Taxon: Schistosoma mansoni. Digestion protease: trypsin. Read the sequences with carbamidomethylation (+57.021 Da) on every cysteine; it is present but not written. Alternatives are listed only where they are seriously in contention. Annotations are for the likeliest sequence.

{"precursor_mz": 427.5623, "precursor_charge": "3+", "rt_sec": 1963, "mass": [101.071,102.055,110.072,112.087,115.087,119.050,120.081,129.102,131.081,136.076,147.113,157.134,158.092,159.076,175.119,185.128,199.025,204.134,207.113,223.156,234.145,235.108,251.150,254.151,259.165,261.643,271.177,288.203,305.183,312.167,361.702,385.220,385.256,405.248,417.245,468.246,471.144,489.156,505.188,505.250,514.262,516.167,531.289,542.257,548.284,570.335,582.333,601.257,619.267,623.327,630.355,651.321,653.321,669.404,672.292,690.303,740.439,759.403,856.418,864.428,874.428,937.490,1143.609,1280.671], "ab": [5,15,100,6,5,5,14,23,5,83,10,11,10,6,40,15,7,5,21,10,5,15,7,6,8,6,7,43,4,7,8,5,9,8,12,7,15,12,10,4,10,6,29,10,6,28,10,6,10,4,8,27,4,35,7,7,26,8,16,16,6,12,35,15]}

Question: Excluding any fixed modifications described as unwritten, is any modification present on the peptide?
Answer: No, none.

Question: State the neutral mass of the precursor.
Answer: Evaluating 3 × (m/z − 1.00728) gives 1279.665 Da.

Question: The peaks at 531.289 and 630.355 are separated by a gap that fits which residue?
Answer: They sit 99.066 apart, and that matches valine (V) (residue mass 99.068).

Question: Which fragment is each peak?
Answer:
102.055 E immonium
110.072 H immonium
112.087 R-NH3 immonium
158.092 y_1-NH3+
175.119 y_1+
223.156 a_2+
251.150 b_2+
261.643 b_4++
271.177 y_2-NH3+
288.203 y_2+
385.220 int(LRD)
417.245 y_3+
505.250 b_4-NH3+
514.262 y_4-NH3+
531.289 y_4+
623.327 a_5+
630.355 y_5+
651.321 b_5+
759.403 y_6+
856.418 y_7-H2O+
864.428 b_7+
874.428 y_7+
1143.609 y_9+
1280.671 p+

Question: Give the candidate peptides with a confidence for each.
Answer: HLRDEVNELR
Estimated confidence: firm, 99%